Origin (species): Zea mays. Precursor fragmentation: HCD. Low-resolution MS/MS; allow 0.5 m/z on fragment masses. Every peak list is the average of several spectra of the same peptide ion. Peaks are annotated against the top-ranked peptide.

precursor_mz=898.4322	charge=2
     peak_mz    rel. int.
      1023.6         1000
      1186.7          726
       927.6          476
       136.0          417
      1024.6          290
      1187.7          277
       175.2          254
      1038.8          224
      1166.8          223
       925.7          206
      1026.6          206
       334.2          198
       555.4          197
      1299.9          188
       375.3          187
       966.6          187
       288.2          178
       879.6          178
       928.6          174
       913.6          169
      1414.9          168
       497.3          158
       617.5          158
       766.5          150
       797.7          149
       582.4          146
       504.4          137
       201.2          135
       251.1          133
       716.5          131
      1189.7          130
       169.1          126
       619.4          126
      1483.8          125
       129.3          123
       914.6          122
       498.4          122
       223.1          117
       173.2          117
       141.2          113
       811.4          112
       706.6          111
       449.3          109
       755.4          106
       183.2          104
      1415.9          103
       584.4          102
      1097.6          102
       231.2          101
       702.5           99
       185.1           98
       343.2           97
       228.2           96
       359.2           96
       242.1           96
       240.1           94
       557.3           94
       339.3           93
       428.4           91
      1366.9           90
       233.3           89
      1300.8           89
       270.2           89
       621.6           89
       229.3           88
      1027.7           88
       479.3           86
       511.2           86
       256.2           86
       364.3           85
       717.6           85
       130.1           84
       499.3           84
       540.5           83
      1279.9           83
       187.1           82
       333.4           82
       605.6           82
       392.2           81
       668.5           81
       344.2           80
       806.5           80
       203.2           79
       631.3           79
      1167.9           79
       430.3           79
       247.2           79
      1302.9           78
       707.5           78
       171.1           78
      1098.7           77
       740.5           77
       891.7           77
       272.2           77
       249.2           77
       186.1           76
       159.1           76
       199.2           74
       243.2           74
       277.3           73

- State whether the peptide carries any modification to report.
  No, nothing to report.

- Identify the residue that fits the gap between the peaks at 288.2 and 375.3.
  Measured gap 87.1 versus residue mass 87.0: a match to serine (S).

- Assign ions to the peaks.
  * 175.2 = y1+
* 288.2 = y2+
* 375.3 = y3+
* 504.4 = y4+
* 617.5 = y5+
* 716.5 = y6+
* 879.6 = y7+
* 966.6 = y8+
* 1023.6 = y9+
* 1186.7 = y10+
* 1299.9 = y11+
* 1414.9 = y12+
* 251.1 = b2+
* 497.3 = b4+
* 270.2 = y2-H2O+
* 233.3 = b2-H2O+
* 364.3 = b3-H2O+
* 479.3 = b4-H2O+
* 755.4 = b6-H2O+
* 223.1 = a2+
* 582.4 = a5+
* 1024.6 = y9+ isotope
* 1187.7 = y10+ isotope
* 1300.8 = y11+ isotope
* 1415.9 = y12+ isotope

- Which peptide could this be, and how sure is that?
  #1 YSMDLYGSYVIESLR | near certain, 99%

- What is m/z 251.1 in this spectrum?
  That peak, m/z 251.1, is b2+: the first 2 residues (YS), charge 1+.

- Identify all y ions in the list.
  y1, y2, y3, y4, y5, y6, y7, y8, y9, y10, y11 and y12.

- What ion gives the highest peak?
  The peak at m/z 1023.6 is the ion y9+, which here means the last 9 residues (GSYVIESLR), charge 1+.